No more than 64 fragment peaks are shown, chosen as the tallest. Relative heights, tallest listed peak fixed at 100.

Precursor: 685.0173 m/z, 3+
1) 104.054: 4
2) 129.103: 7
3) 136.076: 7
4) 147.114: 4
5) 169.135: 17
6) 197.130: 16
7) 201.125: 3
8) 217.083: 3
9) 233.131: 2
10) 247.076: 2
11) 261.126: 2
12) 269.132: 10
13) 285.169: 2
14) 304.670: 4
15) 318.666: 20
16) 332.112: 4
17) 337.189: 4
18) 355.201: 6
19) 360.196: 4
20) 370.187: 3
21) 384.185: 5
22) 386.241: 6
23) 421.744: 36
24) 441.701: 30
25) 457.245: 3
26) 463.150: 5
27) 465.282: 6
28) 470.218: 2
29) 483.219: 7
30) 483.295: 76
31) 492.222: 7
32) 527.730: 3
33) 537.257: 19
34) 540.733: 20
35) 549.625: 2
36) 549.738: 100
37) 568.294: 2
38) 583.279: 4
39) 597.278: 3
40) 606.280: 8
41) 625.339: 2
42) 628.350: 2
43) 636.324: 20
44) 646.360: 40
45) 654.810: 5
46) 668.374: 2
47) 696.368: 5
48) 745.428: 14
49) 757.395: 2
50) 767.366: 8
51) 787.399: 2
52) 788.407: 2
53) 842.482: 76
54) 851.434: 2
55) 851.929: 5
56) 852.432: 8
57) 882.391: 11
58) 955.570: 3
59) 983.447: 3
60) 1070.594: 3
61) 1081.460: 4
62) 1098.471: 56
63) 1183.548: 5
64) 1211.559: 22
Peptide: RQHDVMDTDLPVYPPAAK, near certain
PTMs: none | Formula: C90H141N25O28S | Calculated monoisotopic mass: 2052.0099 Da | Mass error: +9.8 ppm | Intensity explained: 91% | Residues the ladder does not order: R1-Q2, H3-D4, P15-A17
Labelled peaks:
y1 147.11
y4 386.24
y5 483.30
y6 646.36
y7 745.43
y8 842.48
y8²⁺ 421.74
y9 955.57
y10 1070.59
b2 285.17
b4 537.26
b4²⁺ 269.13
b5 636.32
b5²⁺ 318.67
b6 767.37
b6²⁺ 384.19
b7 882.39
b7²⁺ 441.70
b8 983.45
b8²⁺ 492.22
b9 1098.47
b9²⁺ 549.74
b10 1211.56
b10²⁺ 606.28
b11²⁺ 654.81
y1-H2O 129.10
y2-NH3 201.13
b8-H2O²⁺ 483.22
b9-H2O²⁺ 540.73
b10-H2O²⁺ 597.28
internal-PV-CO 169.14
internal-PV 197.13
internal-DT 217.08
internal-YP-CO 233.13
internal-MD 247.08
internal-YP 261.13
internal-DTD 332.11
internal-PPAA 337.19
internal-PVY 360.20
internal-PVYP 457.25
internal-MDTD 463.15
internal-PVYPPA 625.34
immonium M 104.05
immonium Y 136.08

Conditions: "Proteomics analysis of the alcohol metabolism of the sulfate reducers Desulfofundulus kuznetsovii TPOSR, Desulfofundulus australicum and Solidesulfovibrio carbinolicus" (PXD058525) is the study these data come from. Experimental condition: material: cells; genotype: wild type; treatment: electron donor: ethanol; dose: 20 mM; medium: sulfate basal medium with cobalt and vitamin B12; time: mid-exponential phase. Enzyme used for proteolysis: trypsin. Acquisition: HCD on Orbitrap Exploris 480.